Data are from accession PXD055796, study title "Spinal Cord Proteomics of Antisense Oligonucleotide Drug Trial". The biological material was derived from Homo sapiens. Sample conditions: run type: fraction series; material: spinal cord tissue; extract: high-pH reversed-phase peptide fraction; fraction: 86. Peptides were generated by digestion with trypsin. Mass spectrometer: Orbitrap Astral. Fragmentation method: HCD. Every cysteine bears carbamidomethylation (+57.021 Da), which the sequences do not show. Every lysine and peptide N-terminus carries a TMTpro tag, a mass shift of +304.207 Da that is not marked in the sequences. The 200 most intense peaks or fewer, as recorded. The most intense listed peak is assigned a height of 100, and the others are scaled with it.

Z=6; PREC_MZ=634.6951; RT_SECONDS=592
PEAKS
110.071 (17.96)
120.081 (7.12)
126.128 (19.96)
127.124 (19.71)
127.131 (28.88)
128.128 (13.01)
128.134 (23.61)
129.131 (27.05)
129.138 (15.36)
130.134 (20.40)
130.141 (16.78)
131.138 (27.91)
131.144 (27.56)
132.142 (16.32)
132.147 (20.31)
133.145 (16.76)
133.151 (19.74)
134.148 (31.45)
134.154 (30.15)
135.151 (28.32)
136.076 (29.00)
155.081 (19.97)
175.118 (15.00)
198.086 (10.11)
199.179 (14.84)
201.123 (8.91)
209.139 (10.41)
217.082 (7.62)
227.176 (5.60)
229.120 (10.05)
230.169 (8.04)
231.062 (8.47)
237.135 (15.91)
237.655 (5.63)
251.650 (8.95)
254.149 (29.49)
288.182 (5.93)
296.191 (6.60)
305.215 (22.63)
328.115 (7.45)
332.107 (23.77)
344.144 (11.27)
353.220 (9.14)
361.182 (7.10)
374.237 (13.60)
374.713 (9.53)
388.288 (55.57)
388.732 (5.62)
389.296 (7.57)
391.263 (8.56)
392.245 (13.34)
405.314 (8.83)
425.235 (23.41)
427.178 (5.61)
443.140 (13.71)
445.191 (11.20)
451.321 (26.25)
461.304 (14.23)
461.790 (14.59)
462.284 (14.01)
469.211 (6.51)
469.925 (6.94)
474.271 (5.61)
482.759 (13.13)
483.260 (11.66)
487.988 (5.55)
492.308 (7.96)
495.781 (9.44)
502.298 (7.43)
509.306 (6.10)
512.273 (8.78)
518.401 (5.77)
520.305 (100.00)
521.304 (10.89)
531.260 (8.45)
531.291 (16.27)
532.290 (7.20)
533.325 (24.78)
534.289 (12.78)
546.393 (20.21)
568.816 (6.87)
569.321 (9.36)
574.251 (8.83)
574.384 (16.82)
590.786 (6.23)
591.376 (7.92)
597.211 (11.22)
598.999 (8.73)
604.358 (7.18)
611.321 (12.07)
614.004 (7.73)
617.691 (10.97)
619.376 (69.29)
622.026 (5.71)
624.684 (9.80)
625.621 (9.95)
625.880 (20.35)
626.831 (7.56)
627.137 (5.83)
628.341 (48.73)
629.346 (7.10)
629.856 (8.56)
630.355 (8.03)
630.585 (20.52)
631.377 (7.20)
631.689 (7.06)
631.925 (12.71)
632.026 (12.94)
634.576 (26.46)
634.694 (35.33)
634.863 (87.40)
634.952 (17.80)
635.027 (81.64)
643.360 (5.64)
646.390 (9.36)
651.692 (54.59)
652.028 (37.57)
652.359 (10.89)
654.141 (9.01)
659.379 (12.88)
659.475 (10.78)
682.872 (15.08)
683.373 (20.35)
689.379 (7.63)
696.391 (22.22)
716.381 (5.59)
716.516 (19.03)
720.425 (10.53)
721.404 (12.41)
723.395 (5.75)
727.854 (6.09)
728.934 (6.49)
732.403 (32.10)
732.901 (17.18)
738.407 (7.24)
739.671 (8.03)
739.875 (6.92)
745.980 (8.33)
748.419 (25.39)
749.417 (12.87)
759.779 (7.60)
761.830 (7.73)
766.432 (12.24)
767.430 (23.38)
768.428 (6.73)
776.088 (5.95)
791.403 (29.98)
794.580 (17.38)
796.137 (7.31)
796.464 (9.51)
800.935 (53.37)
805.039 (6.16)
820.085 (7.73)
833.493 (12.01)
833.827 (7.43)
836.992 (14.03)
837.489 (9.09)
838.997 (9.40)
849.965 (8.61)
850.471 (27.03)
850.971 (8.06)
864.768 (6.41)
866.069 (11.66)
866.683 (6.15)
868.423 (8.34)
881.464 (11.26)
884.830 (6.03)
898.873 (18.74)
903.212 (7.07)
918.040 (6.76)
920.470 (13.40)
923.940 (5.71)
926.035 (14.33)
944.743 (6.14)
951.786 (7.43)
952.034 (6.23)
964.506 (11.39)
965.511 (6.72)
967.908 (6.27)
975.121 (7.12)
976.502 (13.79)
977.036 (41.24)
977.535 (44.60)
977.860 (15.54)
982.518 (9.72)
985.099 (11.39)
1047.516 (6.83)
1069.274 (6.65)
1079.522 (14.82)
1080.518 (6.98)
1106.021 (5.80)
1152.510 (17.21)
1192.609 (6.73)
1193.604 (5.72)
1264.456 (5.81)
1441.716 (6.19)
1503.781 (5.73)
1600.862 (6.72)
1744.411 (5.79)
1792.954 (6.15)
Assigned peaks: 110.071 imm. H, 126.128 tag reporter, 127.124 tag reporter, 127.131 tag reporter, 128.128 tag reporter, 128.134 tag reporter, 129.131 tag reporter, 129.138 tag reporter, 130.134 tag reporter, 130.141 tag reporter, 131.138 tag reporter, 131.144 tag reporter, 132.142 tag reporter, 132.147 tag reporter, 133.145 tag reporter, 133.151 tag reporter, 134.148 tag reporter, 134.154 tag reporter, 135.151 tag reporter, 254.149 internal PGV, 305.215 intact tag, 332.107 internal TDD, 344.144 internal DDL, 353.220 internal PGVV, 374.713 y4-H2O++, 392.245 b1, 445.191 internal VETD, 451.321 y1, 492.308 a2, 502.298 b2-H2O, 520.305 b2, 521.304 b2 isotope, 534.289 y11+++, 568.816 y7++, 569.321 y7++ isotope, 591.376 a3, 619.376 b3, 631.689 prec-H2O^6, 634.694 prec^6, 634.863 prec^6 isotope, 635.027 prec^6 2nd isotope, 651.692 y15+++, 652.028 y15+++ isotope, 652.359 y15+++ 2nd isotope, 659.475 internal ILK, 682.872 y9++, 683.373 y9++ isotope, 720.425 a4, 723.395 y10-H2O++, 732.403 y10++, 732.901 y10++ isotope, 748.419 b4, 749.417 b4 isotope, 766.432 y4, 800.935 y11++, 833.493 y17+++, 833.827 y17+++ isotope, 850.471 y12++, 850.971 y12++ isotope, 926.035 b11++, 964.506 b6, 965.511 b6 isotope, 977.036 y15++, 977.535 y15++ isotope, 1079.522 b7, 1080.518 b7 isotope, 1192.609 b8, 1193.604 b8 isotope, 1600.862 y11
Best candidate: SQVETDDLILKPGVVHVIDVDRGEEK
Estimated confidence: almost certain, 99%
Alternative assignments: none
Mods: only the fixed ones
Monoisotopic mass: 3802.1298 Da
Precursor mass error: -0.8 ppm
Explained intensity: 52%
Bond coverage: 16 of 25
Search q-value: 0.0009
From protein: Aquaporin-4 (AQP4, P55087)
Stretches of unproven order: T5-D6, L10-K11, P12-V14, I18-D19, V20-R22, G23-E25